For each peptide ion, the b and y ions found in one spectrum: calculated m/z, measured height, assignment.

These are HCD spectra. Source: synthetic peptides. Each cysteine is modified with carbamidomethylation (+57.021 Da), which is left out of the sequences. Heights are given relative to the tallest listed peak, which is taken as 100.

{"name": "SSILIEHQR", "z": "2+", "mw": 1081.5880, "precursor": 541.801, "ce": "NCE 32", "mass": [175.071, 175.119, 285.143, 288.155, 303.178, 341.685, 398.227, 401.239, 440.236, 454.769, 498.285, 514.324, 569.279, 682.363, 780.425, 795.447, 908.531, 995.563], "i": [11, 8, 2, 40, 10, 12, 28, 19, 31, 16, 7, 2, 70, 100, 1, 81, 13, 1], "assignment": ["b2", "y1", "y4^2+", "b3", "y2", "y5^2+", "y6^2+", "b4", "y3", "y7^2+", "y8^2+", "b5", "y4", "y5", "b7", "y6", "y7", "y8"]}

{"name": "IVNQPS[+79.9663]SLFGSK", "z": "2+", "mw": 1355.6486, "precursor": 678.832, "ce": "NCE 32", "mass": [147.113, 213.160, 234.145, 291.166, 327.203, 438.235, 451.705, 455.261, 551.319, 638.351, 902.402, 1030.460, 1144.503], "i": [63, 100, 62, 45, 56, 70, 27, 29, 19, 28, 55, 15, 39], "assignment": ["y1", "b2", "y2", "y3", "b3", "y4", "y8^2+", "b4", "y5", "y6", "y8", "y9", "y10"]}

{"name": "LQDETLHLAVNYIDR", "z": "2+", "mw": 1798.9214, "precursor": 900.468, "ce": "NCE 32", "mass": [175.119, 242.150, 290.146, 357.177, 403.230, 486.219, 550.796, 566.293, 587.267, 607.338, 680.336, 700.351, 722.383, 779.405, 779.897, 837.410, 843.926, 850.442, 950.494, 963.526, 1021.531, 1100.585, 1120.600, 1213.669, 1314.716, 1397.706, 1443.759, 1558.786], "i": [55, 28, 7, 18, 4, 6, 24, 10, 5, 4, 25, 6, 10, 36, 14, 31, 9, 97, 17, 90, 14, 100, 7, 33, 20, 4, 7, 23], "assignment": ["y1", "b2", "y2", "b3", "y3", "b4", "y9^2+", "y4", "b5", "y10^2+", "y5", "b6", "y12^2+", "y6", "y13^2+", "b7", "y14^2+", "y7", "b8", "y8", "b9", "y9", "b10", "y10", "y11", "b12", "y12", "y13"]}

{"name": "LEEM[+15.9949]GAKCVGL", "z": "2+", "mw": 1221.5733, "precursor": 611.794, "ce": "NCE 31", "mass": [132.102, 189.123, 243.134, 372.177, 576.317, 704.376, 851.411, 935.396, 980.454, 1034.464], "i": [34, 74, 100, 36, 32, 54, 29, 21, 35, 26], "assignment": ["y1", "y2", "b2", "b3", "y5", "y7", "y8", "b8", "y9", "b9"]}

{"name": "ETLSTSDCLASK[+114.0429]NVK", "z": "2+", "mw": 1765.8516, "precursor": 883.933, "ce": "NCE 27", "mass": [147.113, 231.098, 246.181, 344.182, 360.224, 431.214, 602.362, 618.306, 668.830, 689.394, 712.346, 734.320, 760.431, 768.888, 873.515, 1033.546, 1148.573, 1235.605, 1336.653, 1423.685, 1536.769], "i": [13, 21, 9, 18, 27, 13, 17, 9, 15, 69, 41, 7, 75, 39, 33, 47, 53, 100, 75, 56, 7], "assignment": ["y1", "b2", "y2", "b3", "y3", "b4", "y4", "y10^2+", "y11^2+", "y5", "y12^2+", "b7", "y6", "y13^2+", "y7", "y8", "y9", "y10", "y11", "y12", "y13"]}

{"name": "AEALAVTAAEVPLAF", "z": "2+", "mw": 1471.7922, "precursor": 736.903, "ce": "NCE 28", "mass": [166.086, 201.087, 237.123, 272.124, 350.207, 385.208, 447.260, 456.245, 546.329, 555.314, 656.361, 727.398, 746.408, 798.436, 817.445, 918.493, 927.478, 1026.547, 1123.599], "i": [32, 11, 35, 24, 2, 10, 100, 22, 9, 22, 10, 14, 3, 11, 1, 2, 29, 22, 2], "assignment": ["y1", "b2", "y2", "b3", "y3", "b4", "y4", "b5", "y5", "b6", "b7", "b8", "y7", "b9", "y8", "y9", "b10", "b11", "b12"]}